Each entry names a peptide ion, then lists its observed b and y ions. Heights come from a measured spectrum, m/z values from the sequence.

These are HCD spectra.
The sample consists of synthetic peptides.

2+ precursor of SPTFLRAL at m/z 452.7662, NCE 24
132.102;6 = y1
185.092;40 = b2
203.139;3 = y2
286.140;10 = b3
310.200;9 = y5++
359.240;13 = y3
360.724;19 = y6++
387.219;6 = b7++
409.250;87 = y7++
433.208;5 = b4
472.324;58 = y4
546.292;3 = b5
619.393;63 = y5
720.440;100 = y6
773.430;4 = b7
817.493;5 = y7

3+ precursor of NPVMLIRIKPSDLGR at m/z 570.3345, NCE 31
175.119;5 = y1
212.103;12 = b2
311.171;18 = b3
322.672;17 = y6++
345.224;19 = y3
386.719;2 = y7++
442.212;3 = b4
460.251;2 = y4
521.312;6 = y9++
533.334;3 = b9++
547.283;6 = y5
577.854;16 = y10++
634.396;34 = y11++
644.336;58 = y6
682.890;2 = b12++
699.916;100 = y12++
749.450;41 = y13++
772.431;3 = y7
797.977;9 = y14++
824.481;1 = b7
885.515;2 = y8
937.565;1 = b8
1065.660;2 = b9

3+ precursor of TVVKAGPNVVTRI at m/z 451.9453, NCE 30
132.102;5 = y1
201.123;33 = b2
244.663;3 = y4++
288.203;2 = y2
389.251;36 = y3
399.745;2 = y7++
488.319;55 = y4
527.822;48 = y10++
556.345;5 = b6
577.356;100 = y11++
587.388;12 = y5
626.890;5 = y12++
701.430;6 = y6
767.441;13 = b8
798.483;13 = y7
855.505;26 = y8
866.509;3 = b9
926.542;61 = y9
1054.637;3 = y10

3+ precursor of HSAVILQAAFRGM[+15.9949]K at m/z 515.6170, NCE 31
147.113;14 = y1
225.098;26 = b2
296.135;7 = b3
311.190;22 = b6++
351.170;1 = y3
363.192;5 = y6++
375.219;8 = b7++
395.204;42 = b4
398.710;8 = y7++
410.737;4 = b8++
462.740;4 = y8++
507.271;5 = y4
508.288;100 = b5
519.282;8 = y9++
519.790;4 = b10++
575.824;5 = y10++
621.372;36 = b6
625.358;5 = y11++
626.352;2 = b12++
654.339;18 = y5
660.876;13 = y12++
704.392;17 = y13++
725.376;31 = y6
749.430;8 = b7
796.413;52 = y7
924.472;20 = y8
1037.556;8 = y9

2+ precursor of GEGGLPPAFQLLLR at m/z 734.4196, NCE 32
175.119;2 = y1
187.071;5 = b2
244.093;4 = b3
301.114;6 = b4
414.198;3 = b5
479.298;14 = y8++
514.371;1 = y4
527.824;100 = y9++
642.430;2 = y5
789.498;4 = y6
860.535;4 = y7
957.588;18 = y8
1054.641;74 = y9

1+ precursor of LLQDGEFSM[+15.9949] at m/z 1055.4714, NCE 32
166.053;44 = y1
227.175;22 = b2
253.085;100 = y2
355.234;15 = b3
400.154;44 = y3
470.261;11 = b4
527.282;5 = b5
529.196;3 = y4
586.218;5 = y5
656.325;11 = b6
701.245;4 = y6
803.393;3 = b7
829.303;4 = y7
890.425;1 = b8

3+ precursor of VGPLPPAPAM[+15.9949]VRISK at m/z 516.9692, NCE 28
157.097;1 = b2
254.150;7 = b3
367.234;3 = b4
459.266;3 = y8++
543.310;8 = y10++
591.837;100 = y11++
648.379;3 = y12++
696.905;2 = y13++
725.416;5 = y14++
917.524;2 = y8

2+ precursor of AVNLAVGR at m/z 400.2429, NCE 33
171.113;28 = b2
175.119;23 = y1
232.140;11 = y2
285.156;22 = b3
331.209;24 = y3
398.240;4 = b4
402.246;64 = y4
515.330;33 = y5
629.373;100 = y6
728.441;2 = y7

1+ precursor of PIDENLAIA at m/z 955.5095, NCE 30
211.144;22 = b2
326.171;93 = b3
455.214;82 = b4
569.257;97 = b5
682.341;100 = b6
753.378;83 = b7
866.462;15 = b8

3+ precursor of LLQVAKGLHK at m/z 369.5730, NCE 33
147.113;58 = y1
227.175;18 = b2
227.642;2 = y4++
284.172;64 = y2
291.690;9 = y5++
327.208;13 = y6++
355.234;8 = b3
376.742;16 = y7++
397.256;10 = y3
440.772;18 = y8++
454.277;76 = y4
497.314;20 = y9++
582.372;36 = y5
653.409;100 = y6
710.456;6 = b7
752.478;89 = y7
880.536;6 = y8

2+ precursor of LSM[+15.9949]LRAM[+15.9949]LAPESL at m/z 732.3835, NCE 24
132.102;1 = y1
201.123;1 = b2
219.134;11 = y2
348.177;1 = y3
418.212;1 = b7++
445.229;100 = y4
474.754;4 = b8++
510.272;12 = b9++
516.266;11 = y5
558.808;4 = y10++
617.344;2 = b5
623.320;12 = b11++
629.350;1 = y6
666.836;10 = b12++
688.381;1 = b6
835.416;4 = b7
948.501;11 = b8
1003.524;1 = y9
1019.538;94 = b9
1245.633;6 = b11

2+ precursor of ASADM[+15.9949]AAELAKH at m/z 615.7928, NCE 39
156.077;100 = y1
159.076;21 = b2
230.114;2 = b3
284.172;16 = y2
345.140;8 = b4
355.209;10 = y3
370.208;3 = y7++
443.726;3 = y8++
468.293;7 = y4
492.176;3 = b5
501.240;2 = y9++
563.213;2 = b6
597.336;8 = y5
668.373;15 = y6
739.410;13 = y7
886.445;3 = y8
1001.472;2 = y9
1072.509;1 = y10